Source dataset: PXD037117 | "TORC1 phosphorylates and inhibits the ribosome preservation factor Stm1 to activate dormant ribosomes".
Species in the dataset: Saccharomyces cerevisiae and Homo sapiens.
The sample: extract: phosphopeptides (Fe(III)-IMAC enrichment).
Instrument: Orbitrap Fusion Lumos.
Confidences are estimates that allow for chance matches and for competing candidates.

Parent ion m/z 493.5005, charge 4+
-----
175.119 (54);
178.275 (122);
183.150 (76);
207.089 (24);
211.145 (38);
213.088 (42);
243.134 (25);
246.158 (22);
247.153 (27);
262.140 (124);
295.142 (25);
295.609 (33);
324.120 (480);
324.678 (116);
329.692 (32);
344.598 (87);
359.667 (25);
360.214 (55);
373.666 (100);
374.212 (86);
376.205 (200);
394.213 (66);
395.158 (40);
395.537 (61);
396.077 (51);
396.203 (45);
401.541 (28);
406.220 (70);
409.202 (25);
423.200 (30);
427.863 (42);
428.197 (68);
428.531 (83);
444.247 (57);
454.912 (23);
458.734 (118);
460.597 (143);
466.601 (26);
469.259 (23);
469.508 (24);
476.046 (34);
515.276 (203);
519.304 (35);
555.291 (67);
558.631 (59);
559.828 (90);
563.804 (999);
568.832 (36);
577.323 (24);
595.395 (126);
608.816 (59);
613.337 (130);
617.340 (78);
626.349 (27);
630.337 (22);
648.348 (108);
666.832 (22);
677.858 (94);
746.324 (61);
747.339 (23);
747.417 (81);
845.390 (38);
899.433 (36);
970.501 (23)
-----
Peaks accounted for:
ion	m/z
y9 2+	563.80
y8 2+	515.28
y9 3+	376.21
y10 2+	613.34
y7 2+	458.73
b6-H3PO4 2+	324.68
b6-H3PO4	648.35
b6 2+	373.67
y11 2+	677.86
b7-H3PO4 2+	374.21
b7-H3PO4	747.42
internal-PL-CO	183.15
b4-H3PO4	406.22
y9-NH3 2+	555.29
y6 2+	394.21
b6	746.32
y1	175.12
b7	845.39
internal-PL	211.15
y7-NH3	899.43
b5-H3PO4	519.30
y5 2+	329.69
b7 2+	423.20
internal-LE	243.13
b6 M+1	747.34
Match: AKS[+79.9663]HLEVPLEENVNRR
Confidence: 99%
Chemical formula: C80H136N27O29P
Theoretical neutral mass: 1969.9735 Da
Bond coverage: 8 of 15
Stretches of unproven order: A1-L5, N12-R15